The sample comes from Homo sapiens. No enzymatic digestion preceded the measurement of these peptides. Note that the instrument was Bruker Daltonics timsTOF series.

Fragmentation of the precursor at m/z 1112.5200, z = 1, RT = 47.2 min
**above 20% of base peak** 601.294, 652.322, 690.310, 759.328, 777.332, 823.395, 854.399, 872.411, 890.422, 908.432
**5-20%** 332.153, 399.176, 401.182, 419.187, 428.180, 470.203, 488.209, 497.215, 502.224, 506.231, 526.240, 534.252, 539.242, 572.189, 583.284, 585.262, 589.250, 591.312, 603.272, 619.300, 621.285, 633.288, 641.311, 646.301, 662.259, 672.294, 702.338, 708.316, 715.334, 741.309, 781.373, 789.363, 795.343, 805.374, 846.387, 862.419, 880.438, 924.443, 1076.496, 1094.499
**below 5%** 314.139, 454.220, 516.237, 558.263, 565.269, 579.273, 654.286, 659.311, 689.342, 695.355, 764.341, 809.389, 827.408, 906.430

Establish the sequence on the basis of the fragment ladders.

Precursor m/z = 1112.5200, charge = 1+, neutral mass = 1111.513 Da.

The y ladder begins at 19.018 (water plus a proton) and is read from the C-terminus:
y 579.273: +560.255 = a gap that this step does not resolve
y 823.395: +244.122 = possibly F + P, or L/I + M (order not shown)
y 924.443: +101.048 = T
Interval from the last y ion to the full peptide (MH+): 188.08 = possibly G + M, or S + T (order not shown)

b series, N-terminal residue first, counted from a proton (1.007):
b 534.252: +533.245 = a gap that this step does not resolve
b 621.285: +87.033 = S
b 708.316: +87.031 = S
b 795.343: +87.027 = S
b 908.432: +113.089 = L/I
The gap from the last b ion to the whole peptide (MH+, less water) is 186.08, which corresponds to W

These singly charged ions give only part of the sequence: [gap 188.08]T[gap 244.122]SSSLW. Each L may be isoleucine.

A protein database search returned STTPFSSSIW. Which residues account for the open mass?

Gap 188.08 -> ST (188.080)
Gap 244.122 -> PF (244.121)
Total: 1111.519 Da calculated, 1111.513 Da from the precursor.

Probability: 99%
Peak identities:
332.153: int. PFS
419.187: int. PFSS
534.252: b5
579.273: y5
603.272: b6-H2O
619.300: int. PFSSSI
621.285: b6
690.310: b7-H2O
708.316: b7
777.332: b8-H2O
795.343: b8
823.395: y7
880.438: a9
890.422: b9-H2O
906.430: y8-H2O
908.432: b9
924.443: y8